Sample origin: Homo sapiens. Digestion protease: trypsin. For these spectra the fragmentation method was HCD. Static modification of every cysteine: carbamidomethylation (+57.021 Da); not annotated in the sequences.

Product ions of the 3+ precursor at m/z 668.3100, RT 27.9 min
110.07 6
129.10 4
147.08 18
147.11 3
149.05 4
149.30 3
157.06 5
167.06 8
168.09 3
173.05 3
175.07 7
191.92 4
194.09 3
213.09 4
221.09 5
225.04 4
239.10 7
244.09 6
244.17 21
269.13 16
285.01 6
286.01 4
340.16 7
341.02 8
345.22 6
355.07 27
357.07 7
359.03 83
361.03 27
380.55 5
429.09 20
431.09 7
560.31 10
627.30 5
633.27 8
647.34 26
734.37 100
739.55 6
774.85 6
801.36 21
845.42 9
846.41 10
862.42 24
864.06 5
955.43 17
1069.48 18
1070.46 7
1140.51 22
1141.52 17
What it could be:
1. SSSSFHPAPGN[+0.9840]AQSSSQTPK, 70%
2. SSSSFHPAPGNAQSSSQTPK via the M+1 peak, 20%
3. SSSSFHPAPGNAQ[+0.9840]SSSQTPK, 10%
Marked peaks, taking the likeliest candidate:
ion	m/z
y1	147.11
y2	244.17
y3	345.22
y5	560.31
y6	647.34
y7	734.37
y8	862.42
b2	175.07
b6	633.27
b8	801.36
b10	955.43
b11	1070.46
y1-H2O	129.10
b2-H2O	157.06
b3-H2O	244.09
a2	147.08
imm H	110.07